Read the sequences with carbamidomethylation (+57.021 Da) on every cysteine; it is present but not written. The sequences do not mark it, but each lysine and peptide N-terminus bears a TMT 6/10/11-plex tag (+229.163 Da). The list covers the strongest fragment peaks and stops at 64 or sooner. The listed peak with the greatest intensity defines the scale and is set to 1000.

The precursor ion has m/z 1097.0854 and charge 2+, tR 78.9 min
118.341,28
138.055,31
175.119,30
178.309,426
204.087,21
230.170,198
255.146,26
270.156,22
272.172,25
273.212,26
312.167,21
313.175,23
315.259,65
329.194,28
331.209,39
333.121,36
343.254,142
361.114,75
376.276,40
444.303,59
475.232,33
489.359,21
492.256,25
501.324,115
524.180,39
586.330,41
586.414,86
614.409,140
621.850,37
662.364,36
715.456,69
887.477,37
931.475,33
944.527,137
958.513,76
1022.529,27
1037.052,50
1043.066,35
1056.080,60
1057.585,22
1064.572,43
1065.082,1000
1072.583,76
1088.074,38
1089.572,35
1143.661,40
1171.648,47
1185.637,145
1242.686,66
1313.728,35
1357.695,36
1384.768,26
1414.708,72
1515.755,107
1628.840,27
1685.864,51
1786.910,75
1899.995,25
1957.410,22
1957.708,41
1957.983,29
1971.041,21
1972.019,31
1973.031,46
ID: LTGITGGDQVAAAM(+15.99)GIYGPR (99%)
PTMs: oxidation on M14 | Intensity explained: 70% | Backbone bonds with an ion: 16 of 19 | Organism: Arabidopsis thaliana | Neutral mass: 2192.156 Da
Annotated peaks:
175.12: y1
272.17: y2
329.19: y3
492.26: y4
662.36: y6
343.25: b1
444.30: b2
501.32: b3
614.41: b4
715.46: b5
944.53: b8
1072.58: b9
1171.65: b10
1242.69: b11
1313.73: b12
1384.77: b13
255.15: y2-NH3
312.17: y3-NH3
475.23: y4-NH3
887.48: y9-CH4SO
958.51: y10-CH4SO
1057.59: y11-CH4SO
1185.64: y12-CH4SO
1357.70: y14-CH4SO
1414.71: y15-CH4SO
1515.76: y16-CH4SO
1628.84: y17-CH4SO
1685.86: y18-CH4SO
1786.91: y19-CH4SO
315.26: a1
586.41: a4
1143.66: a10
1065.08: p-CH4SO 2+
1088.07: p-H2O 2+
230.17: tag ion

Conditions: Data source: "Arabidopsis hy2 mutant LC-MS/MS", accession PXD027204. The origin of the sample is Arabidopsis thaliana. The study asks how the phytochromobilin synthase gene HY2 takes part in the salt stress response of Arabidopsis. Seedlings of wild type (Col-4) and the hy2 mutant were treated with 200 mM NaCl or water (mock) for 5 h. Proteins were compared by TMT6-labelled quantitative proteomics with peptide pre-fractionation. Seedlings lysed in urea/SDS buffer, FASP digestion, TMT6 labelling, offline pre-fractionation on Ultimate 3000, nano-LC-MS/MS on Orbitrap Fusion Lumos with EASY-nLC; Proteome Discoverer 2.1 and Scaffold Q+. Sample details: strain: Col-4; material: seedlings; genotype: wild type; medium: half-strength Murashige and Skoog, 1% sucrose, agar; fraction: 5. Enzymatic digestion was performed using trypsin. Which instrument and fragmentation? Orbitrap Fusion Lumos and HCD.